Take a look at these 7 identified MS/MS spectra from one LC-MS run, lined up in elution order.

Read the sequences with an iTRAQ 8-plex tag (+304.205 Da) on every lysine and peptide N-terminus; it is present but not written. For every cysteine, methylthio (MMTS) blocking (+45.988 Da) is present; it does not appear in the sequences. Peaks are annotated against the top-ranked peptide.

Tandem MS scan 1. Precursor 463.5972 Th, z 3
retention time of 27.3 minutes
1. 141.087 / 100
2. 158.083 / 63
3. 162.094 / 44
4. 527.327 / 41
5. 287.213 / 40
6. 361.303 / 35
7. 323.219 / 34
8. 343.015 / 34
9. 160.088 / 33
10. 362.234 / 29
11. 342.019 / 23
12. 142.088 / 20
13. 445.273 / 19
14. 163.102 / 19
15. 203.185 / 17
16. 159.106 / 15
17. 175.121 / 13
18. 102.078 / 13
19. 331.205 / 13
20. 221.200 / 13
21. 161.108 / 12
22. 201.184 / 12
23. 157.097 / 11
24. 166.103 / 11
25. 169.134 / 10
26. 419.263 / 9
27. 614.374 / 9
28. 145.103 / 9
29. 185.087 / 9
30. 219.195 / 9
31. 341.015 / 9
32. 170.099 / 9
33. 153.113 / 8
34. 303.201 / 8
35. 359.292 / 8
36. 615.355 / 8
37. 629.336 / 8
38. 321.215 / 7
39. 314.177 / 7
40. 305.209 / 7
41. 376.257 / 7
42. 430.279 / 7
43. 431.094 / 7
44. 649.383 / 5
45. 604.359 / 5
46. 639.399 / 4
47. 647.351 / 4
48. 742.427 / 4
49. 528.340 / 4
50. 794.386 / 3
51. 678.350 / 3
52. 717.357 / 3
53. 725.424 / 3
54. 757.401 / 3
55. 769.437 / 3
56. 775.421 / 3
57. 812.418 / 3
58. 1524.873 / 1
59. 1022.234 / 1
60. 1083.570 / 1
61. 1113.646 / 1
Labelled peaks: 527.33 is y5; 362.23 is b1; 445.27 is b2-H2O; 175.12 is y1; 331.21 is y3; 614.37 is y6; 314.18 is y3-NH3; 430.28 is y4; 742.43 is y7; 757.40 is b5-H2O; 775.42 is b5; 812.42 is y8-NH3
Putative peptide: GTPSQSPVVGR (0.99)
Chemical formula: C52[13C]7H101N18[15N]O19
Cleavages seen: 7 of 10

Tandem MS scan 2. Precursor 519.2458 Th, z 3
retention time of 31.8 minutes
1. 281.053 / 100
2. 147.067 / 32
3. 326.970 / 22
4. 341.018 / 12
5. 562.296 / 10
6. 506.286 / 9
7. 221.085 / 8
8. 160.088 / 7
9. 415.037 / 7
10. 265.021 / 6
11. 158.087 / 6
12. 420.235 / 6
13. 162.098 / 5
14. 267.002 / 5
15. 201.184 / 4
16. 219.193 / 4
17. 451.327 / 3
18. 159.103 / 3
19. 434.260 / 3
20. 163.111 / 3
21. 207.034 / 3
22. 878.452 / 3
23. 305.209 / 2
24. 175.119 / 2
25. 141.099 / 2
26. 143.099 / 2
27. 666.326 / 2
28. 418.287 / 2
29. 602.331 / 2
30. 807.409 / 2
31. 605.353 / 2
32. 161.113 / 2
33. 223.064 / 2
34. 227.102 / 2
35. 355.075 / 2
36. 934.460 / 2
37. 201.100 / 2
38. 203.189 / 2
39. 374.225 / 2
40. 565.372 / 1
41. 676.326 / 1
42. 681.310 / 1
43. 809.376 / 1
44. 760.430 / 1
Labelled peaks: 434.26 is b1; 175.12 is y1; 676.33 is y6; 809.38 is b4
Putative peptide: EMDEAATAEER (0.90)
Chemical formula: C55[13C]7H102N17[15N]O26S
Cleavages seen: 4 of 10

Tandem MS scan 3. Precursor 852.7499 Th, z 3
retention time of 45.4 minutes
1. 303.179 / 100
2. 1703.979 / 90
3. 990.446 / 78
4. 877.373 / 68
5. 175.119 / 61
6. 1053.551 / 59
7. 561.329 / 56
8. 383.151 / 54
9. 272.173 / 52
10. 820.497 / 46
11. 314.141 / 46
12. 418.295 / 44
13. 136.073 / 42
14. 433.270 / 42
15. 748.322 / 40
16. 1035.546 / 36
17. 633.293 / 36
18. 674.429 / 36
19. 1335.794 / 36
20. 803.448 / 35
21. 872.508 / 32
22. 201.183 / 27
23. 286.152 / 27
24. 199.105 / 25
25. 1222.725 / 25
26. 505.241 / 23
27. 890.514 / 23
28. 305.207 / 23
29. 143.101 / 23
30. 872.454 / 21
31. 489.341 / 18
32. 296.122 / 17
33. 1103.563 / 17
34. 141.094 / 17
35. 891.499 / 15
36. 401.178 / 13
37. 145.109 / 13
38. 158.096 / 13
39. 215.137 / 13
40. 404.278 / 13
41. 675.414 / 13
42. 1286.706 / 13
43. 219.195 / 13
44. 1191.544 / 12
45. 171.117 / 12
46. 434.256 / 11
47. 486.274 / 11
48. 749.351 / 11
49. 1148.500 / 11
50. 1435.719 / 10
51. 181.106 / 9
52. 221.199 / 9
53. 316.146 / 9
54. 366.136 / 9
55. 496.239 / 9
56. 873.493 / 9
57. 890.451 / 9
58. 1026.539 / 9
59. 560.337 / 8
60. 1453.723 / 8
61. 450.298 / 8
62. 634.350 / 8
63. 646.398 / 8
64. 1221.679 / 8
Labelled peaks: 303.18 is y2; 990.45 is y8; 877.37 is y7; 175.12 is y1; 1053.55 is b6; 561.33 is b2; 136.07 is Y immonium; 433.27 is b1; 748.32 is y6; 1035.55 is b6-H2O; 633.29 is y5; 803.45 is b4; 286.15 is y2-NH3; 505.24 is y4; 401.18 is y3-NH3; 1435.72 is b10-H2O; 1453.72 is b10
Putative peptide: QQIESYPTDSILEDQSDQR (0.99)
Chemical formula: C100[13C]7H170N29[15N]O42
Cleavages seen: 12 of 18

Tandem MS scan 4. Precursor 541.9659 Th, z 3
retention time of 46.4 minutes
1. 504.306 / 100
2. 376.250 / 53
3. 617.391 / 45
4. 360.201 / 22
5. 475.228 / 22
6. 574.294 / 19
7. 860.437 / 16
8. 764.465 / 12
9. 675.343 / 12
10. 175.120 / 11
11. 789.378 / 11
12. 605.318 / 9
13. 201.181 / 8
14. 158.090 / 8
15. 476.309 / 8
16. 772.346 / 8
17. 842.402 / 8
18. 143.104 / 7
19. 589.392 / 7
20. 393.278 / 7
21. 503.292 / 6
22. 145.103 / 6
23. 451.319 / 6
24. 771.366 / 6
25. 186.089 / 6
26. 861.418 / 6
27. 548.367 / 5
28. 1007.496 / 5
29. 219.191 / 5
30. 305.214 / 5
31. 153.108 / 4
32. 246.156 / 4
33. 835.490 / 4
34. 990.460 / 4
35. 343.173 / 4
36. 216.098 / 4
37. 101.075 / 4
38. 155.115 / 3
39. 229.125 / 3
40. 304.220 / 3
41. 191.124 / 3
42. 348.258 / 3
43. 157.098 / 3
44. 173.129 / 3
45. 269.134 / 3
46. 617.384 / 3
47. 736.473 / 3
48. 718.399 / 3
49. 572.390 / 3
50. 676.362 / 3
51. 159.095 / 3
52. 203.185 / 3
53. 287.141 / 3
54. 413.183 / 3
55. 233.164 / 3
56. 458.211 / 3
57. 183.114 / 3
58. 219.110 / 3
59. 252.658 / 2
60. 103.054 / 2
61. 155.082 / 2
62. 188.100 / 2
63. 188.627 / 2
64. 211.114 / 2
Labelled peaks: 504.31 is b2; 376.25 is b1; 617.39 is b3; 360.20 is y3; 475.23 is y4; 574.29 is y5; 860.44 is y8; 764.47 is b4; 675.34 is y6; 175.12 is y1; 789.38 is y7; 158.09 is y1-NH3; 476.31 is a2; 772.35 is y7-NH3; 842.40 is y8-H2O; 589.39 is a3; 771.37 is y7-H2O; 186.09 is int(AN); 1007.50 is y9; 305.21 is cleaved tag; 246.16 is y2; 835.49 is b5; 990.46 is y9-NH3; 343.17 is y3-NH3; 216.10 is int(NT); 229.13 is y2-NH3; 348.26 is a1
Putative peptide: AQIFANTVDNAR (0.99)
Chemical formula: C63[13C]7H114N21[15N]O22
Cleavages seen: 11 of 11

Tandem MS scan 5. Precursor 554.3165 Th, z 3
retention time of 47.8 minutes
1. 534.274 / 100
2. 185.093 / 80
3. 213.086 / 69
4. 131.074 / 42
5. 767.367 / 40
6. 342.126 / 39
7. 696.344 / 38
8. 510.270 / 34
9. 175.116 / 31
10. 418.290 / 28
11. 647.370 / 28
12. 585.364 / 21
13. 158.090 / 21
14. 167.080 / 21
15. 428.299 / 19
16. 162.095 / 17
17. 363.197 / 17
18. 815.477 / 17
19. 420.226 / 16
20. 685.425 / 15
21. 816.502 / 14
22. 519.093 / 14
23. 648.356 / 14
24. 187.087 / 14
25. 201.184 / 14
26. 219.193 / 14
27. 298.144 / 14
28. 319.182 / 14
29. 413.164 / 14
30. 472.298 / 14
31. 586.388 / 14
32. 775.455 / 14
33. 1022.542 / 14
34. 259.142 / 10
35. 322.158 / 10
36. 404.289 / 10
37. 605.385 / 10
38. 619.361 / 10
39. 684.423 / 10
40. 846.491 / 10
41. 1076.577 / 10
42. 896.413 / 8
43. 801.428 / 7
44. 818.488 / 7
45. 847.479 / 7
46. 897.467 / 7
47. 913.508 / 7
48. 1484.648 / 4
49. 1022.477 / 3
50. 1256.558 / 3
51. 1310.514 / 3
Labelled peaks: 534.27 is b2; 175.12 is y1; 647.37 is b3; 585.36 is y5; 158.09 is y1-NH3; 815.48 is y7; 259.14 is y2-NH3; 619.36 is a3; 684.42 is y6; 1076.58 is b7
Putative peptide: DNIQAMVIVPTR (0.90)
Chemical formula: C65[13C]7H125N20[15N]O21S
Cleavages seen: 6 of 11

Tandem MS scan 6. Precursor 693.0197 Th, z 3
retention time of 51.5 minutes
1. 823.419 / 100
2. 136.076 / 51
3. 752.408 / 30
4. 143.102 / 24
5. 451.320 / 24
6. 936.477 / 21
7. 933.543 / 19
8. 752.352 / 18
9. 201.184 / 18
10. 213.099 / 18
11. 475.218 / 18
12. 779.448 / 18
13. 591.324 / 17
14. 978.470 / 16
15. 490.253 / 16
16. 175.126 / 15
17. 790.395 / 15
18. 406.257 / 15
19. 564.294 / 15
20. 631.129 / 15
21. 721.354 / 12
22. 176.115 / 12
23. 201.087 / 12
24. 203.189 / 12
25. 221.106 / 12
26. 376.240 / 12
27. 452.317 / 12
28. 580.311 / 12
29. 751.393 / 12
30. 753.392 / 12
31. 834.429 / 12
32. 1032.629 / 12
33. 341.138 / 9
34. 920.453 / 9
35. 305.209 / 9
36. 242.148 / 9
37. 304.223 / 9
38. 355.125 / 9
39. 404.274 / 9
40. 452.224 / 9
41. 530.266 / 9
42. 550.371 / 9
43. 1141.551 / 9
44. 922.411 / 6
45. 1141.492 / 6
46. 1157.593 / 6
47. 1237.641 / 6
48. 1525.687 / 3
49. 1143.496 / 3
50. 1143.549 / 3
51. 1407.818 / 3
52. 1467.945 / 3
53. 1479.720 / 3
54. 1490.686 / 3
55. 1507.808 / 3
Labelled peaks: 823.42 is b6; 136.08 is Y immonium; 978.47 is y9; 490.25 is y4; 790.40 is y7; 406.26 is b1; 305.21 is cleaved tag; 242.15 is int(GAI); 452.22 is y8-H2O^2; 1141.55 is y10
Putative peptide: TTGMGAIYGMAQTTVDR (0.90)
Chemical formula: C80[13C]7H145N24[15N]O29S2
Cleavages seen: 6 of 16

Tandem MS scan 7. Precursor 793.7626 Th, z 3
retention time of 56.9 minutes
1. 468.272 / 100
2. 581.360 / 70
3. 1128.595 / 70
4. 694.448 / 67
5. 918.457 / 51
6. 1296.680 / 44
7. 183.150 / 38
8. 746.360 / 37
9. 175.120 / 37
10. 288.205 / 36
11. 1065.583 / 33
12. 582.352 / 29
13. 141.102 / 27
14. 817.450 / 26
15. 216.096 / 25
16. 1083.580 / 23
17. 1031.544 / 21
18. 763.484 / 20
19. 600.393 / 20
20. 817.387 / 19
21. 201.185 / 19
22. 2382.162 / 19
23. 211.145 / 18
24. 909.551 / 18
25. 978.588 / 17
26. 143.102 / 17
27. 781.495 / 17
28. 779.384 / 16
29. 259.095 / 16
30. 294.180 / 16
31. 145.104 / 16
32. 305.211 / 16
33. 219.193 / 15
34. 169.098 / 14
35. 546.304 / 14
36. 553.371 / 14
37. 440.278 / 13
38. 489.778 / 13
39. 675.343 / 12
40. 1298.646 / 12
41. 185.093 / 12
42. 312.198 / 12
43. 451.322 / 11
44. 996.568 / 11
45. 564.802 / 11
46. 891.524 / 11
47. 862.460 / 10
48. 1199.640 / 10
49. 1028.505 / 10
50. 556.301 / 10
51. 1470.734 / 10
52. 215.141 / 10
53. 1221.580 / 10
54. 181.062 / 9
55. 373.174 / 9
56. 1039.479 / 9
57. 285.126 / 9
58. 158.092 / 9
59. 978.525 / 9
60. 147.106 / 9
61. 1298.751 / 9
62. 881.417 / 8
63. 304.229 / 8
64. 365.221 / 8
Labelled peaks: 468.27 is b1; 581.36 is b2; 1128.60 is y10; 694.45 is b3; 918.46 is y8; 1296.68 is y12; 183.15 is int(PL-CO); 746.36 is y6; 175.12 is y1; 288.21 is y2; 1065.58 is b7-H2O; 141.10 is int(PA-CO); 1083.58 is b7; 1031.54 is y9; 211.15 is int(PL); 909.55 is b5; 259.10 is int(EE); 305.21 is cleaved tag; 169.10 is int(PA); 553.37 is a2; 440.28 is a1; 675.34 is y5; 185.09 is int(SP); 996.57 is b6; 564.80 is y10^2; 891.52 is b5-H2O; 1199.64 is y11; 1470.73 is y14; 215.14 is int(LT); 373.17 is int(TAAE); 158.09 is y1-NH3
Putative peptide: YLLSQSSPAPLTAAEEELR (0.99)
Chemical formula: C98[13C]7H171N26[15N]O35
Cleavages seen: 14 of 18

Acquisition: The origin of the sample is Homo sapiens. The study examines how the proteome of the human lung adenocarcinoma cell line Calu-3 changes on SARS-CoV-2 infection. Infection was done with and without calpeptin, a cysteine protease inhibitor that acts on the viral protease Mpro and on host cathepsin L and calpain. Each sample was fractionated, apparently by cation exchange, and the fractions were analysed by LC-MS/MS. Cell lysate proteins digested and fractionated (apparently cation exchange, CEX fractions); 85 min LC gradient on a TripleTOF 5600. Conditions of this sample: strain: Calu-3; material: cells. Digestion enzyme: trypsin. These spectra were measured on TripleTOF 5600.